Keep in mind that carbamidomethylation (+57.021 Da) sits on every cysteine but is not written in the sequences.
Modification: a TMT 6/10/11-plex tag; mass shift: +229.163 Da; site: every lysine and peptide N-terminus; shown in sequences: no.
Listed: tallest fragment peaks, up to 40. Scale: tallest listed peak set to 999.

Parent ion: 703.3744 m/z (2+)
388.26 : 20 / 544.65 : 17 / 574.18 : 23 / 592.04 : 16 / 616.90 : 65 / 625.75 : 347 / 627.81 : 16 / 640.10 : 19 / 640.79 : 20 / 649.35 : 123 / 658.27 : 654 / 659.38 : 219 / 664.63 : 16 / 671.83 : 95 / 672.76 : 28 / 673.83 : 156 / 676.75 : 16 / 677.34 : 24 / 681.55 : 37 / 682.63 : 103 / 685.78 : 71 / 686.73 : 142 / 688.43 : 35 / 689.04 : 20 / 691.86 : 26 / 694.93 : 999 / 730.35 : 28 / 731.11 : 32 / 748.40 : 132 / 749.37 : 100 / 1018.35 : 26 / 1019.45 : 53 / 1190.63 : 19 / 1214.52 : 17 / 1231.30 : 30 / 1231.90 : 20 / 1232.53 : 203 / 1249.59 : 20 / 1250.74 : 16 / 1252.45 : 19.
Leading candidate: SLLDACEGRR [90%]
Elemental formula: C54[13C]4H101N18[15N]O19S
Calculated mass: 1404.7346 Da
Matched intensity: 28%
Bonds covered: 4 of 9
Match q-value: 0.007
Source protein: Spectrin beta chain, non-erythrocytic 1 (Sptbn1, Q62261)
Position in protein: 1895-1904
Protein's organism: Mus musculus
Precursor neutral mass: 1404.734 Da
Order not fixed by the main ion series: S1-D4, C6-E7, G8-R9
Fragment matches:
388.26 : 20 "none" / 544.65 : 17 "none" / 574.18 : 23 "none" / 592.04 : 16 "none" / 616.90 : 65 "none" / 625.75 : 347 "none" / 627.81 : 16 "none" / 640.10 : 19 "none" / 640.79 : 20 "none" / 649.35 : 123 "none" / 658.27 : 654 "b4" / 659.38 : 219 "b4 13C" / 664.63 : 16 "none" / 671.83 : 95 "none" / 672.76 : 28 "none" / 673.83 : 156 "none" / 676.75 : 16 "none" / 677.34 : 24 "y5" / 681.55 : 37 "none" / 682.63 : 103 "none" / 685.78 : 71 "none" / 686.73 : 142 "none" / 688.43 : 35 "none" / 689.04 : 20 "none" / 691.86 : 26 "none" / 694.93 : 999 "none" / 730.35 : 28 "y6-H2O" / 731.11 : 32 "y6-NH3" / 748.40 : 132 "y6" / 749.37 : 100 "none" / 1018.35 : 26 "b7" / 1019.45 : 53 "none" / 1190.63 : 19 "none" / 1214.52 : 17 "none" / 1231.30 : 30 "b9" / 1231.90 : 20 "none" / 1232.53 : 203 "none" / 1249.59 : 20 "none" / 1250.74 : 16 "none" / 1252.45 : 19 "none".

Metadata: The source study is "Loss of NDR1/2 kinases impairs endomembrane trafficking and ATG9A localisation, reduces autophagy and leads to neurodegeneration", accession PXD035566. Organism(s): Mus musculus. Sample details: strain: C57BL/6J background; material: hippocampus; time: postnatal day 20; extract: total proteome (phospho-enrichment flow-through), high-pH reversed-phase fraction; tmt mix: 5 control and 5 Ndr1/2 double knockout hippocampi; fraction: high-pH fraction 4. Enzyme used for proteolysis: trypsin. Note that the data were acquired on Orbitrap Eclipse with CID fragmentation. Fragments were measured at unit resolution, so match them within 0.5 m/z.